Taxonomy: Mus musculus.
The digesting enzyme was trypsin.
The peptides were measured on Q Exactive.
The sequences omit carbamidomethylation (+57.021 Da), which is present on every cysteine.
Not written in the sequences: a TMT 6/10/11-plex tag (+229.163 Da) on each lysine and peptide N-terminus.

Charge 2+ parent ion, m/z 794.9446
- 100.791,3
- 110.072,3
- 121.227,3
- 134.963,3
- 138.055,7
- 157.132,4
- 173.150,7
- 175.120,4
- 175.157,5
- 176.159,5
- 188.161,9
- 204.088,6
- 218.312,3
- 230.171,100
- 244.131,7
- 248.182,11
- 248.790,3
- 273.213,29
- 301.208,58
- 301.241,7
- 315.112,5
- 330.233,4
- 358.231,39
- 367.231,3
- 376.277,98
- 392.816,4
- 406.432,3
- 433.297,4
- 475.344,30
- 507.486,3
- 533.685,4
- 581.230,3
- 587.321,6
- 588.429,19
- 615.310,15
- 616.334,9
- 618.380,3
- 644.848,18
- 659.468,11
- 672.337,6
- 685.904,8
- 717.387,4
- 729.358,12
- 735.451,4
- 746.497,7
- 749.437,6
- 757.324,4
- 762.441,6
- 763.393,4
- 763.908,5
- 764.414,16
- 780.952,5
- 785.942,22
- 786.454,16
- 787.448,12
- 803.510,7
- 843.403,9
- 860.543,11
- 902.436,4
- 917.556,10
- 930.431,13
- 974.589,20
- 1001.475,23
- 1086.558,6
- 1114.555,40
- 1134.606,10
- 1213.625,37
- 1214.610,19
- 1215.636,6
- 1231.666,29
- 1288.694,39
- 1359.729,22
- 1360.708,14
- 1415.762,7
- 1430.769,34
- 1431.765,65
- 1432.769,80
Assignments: 230.17 is cleaved tag, 273.21 is a1, 301.21 is b1, 315.11 is GPC internal, 330.23 is a2, 358.23 is b2, 376.28 is y1, 475.34 is y2, 587.32 is a4, 588.43 is y3, 615.31 is b4, 616.33 is y11++, 644.85 is y12++, 659.47 is y4, 672.34 is b5, 729.36 is b6, 746.50 is y5, 785.94 is p-H2O++, 803.51 is y6, 843.40 is b8, 860.54 is y7, 902.44 is a9, 917.56 is y8, 930.43 is b9, 974.59 is y9, 1001.48 is b10, 1086.56 is a11, 1114.56 is b11, 1134.61 is y10, 1213.63 is b12, 1231.67 is y11, 1288.69 is y12
Candidates, best first: {"AGPCGGGGSALVK": "99%"}
Molecular formula: C62[13C]8H119N17[15N]2O20S
Monoisotopic mass: 1587.8809 Da
Bond coverage: 12 of 12
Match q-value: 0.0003
Protein: Calcium/calmodulin-dependent protein kinase kinase 2 (Camkk2, Q8C078)
Organism: Mus musculus
Measured neutral mass: 1587.875 Da
Order not shown by the fragments: none